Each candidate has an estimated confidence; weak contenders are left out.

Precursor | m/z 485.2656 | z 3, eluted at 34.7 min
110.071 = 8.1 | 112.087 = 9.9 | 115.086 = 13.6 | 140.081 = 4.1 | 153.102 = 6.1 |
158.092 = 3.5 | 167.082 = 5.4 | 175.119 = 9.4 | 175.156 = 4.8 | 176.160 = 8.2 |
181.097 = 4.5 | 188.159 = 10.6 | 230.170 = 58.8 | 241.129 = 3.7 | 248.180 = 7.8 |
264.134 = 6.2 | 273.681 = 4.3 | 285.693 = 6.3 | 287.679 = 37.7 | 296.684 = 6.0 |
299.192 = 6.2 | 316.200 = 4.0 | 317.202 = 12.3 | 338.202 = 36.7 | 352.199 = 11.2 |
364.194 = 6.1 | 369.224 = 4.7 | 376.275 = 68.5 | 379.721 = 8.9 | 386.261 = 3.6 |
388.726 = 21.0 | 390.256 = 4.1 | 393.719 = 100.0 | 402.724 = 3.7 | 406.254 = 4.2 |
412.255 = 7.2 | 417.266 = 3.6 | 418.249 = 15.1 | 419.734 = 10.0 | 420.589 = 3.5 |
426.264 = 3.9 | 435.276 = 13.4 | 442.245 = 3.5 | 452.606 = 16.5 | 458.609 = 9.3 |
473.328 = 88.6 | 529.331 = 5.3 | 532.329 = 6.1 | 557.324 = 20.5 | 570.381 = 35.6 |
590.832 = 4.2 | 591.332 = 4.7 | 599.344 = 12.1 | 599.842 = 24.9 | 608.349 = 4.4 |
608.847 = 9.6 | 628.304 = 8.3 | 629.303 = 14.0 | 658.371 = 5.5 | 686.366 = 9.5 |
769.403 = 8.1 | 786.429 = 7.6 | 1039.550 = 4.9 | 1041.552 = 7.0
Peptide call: [TMT6plex]-STRET[Phospho]PPK[TMT6plex], 0.99
PTMs: a TMT 6/10/11-plex tag on the N-terminus, phosphorylation on T5 and a TMT 6/10/11-plex tag on K8; Molecular formula: C54[13C]8H107N14[15N]2O21P; Explained intensity: 57%; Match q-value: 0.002; Source protein: Heterochromatin protein 1-binding protein 3 (HP1BP3, Q5SSJ5); Observed mass: 1452.775 Da; Cleavage: one end was not made by the enzyme; Order taken from the database: none
Fragment matches: 376.28: y1, 473.33: y2, 570.38: y3, 285.69: y3(2+), 317.20: b1, 418.25: b2, 287.68: b3(2+), 352.20: b4(2+), 557.32: b3-17, 686.37: b4-17, 786.43: b5-98, 393.72: b5-98(2+), 442.25: b6-98(2+), 390.26: a2, 452.61: parent-98(3+), 112.09: immonium R-17, 230.17: intact tag

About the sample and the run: Sample from Homo sapiens. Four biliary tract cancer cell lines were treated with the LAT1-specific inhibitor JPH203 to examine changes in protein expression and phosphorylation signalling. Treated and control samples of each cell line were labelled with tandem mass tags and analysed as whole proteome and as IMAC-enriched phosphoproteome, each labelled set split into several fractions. Experimental condition: strain: KKU-213; material: biliary tract cancer cells; extract: IMAC phosphopeptide enrichment. Enzyme used for proteolysis: trypsin. The instrument in this experiment was Q Exactive.